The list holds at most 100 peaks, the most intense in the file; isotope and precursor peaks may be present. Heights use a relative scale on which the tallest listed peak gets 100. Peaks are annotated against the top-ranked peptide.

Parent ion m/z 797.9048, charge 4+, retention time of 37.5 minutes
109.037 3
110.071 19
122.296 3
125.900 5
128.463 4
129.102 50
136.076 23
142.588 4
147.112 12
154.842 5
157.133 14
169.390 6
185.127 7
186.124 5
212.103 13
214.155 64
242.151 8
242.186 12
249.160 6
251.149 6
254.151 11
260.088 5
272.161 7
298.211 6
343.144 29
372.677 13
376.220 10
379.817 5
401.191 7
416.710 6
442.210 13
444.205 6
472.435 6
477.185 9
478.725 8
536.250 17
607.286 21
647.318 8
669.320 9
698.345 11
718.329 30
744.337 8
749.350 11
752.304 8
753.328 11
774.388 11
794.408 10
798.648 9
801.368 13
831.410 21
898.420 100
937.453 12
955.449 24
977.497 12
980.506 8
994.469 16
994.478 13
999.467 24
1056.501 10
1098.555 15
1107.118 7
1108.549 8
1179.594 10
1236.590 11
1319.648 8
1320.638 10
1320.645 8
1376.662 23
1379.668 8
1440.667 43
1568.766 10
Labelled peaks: 147.11 is y1; 376.22 is y3; 536.25 is y4; 607.29 is y5; 744.34 is y6; 372.68 is y6^2+; 801.37 is y7; 401.19 is y7^2+; 898.42 is y8; 999.47 is y9; 1098.56 is y10; 1440.67 is y13; 1568.77 is y14; 1179.59 is y21^2+; 185.13 is b2; 272.16 is b3; 718.33 is b6; 831.41 is b7; 994.48 is b8; 1236.59 is b10; 647.32 is b11^2+; 980.51 is b17^2+; 129.10 is y1-18; 254.15 is b3-18; 1376.66 is b12-18; 157.13 is a2; 212.10 is internal-PN; 242.19 is internal-LK; 251.15 is internal-HI; 343.14 is internal-PNM; 442.21 is internal-PNMV; 110.07 is immonium H; 136.08 is immonium Y
Sequence: ALSDH[+57.0215]HIYLEGTLLKPNMVTPGHAC[+57.0215]TQK
How sure: long shot
Not ruled out: ALSDHH[+57.0215]IYLEGTLLKPNMVTPGHAC[+57.0215]TQK (long shot); [+57.0215]-ALSDHHIYLEGTLLKPNMVTPGHAC[+57.0215]TQK (long shot); ALSD[+57.0215]HHIYLEGTLLKPNMVTPGHAC[+57.0215]TQK (long shot)
These differ only in where the modification sits.

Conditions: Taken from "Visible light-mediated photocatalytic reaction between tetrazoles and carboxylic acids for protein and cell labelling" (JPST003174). The sample: material: aldolase protein. Digest: trypsin. Fragmentation by HCD.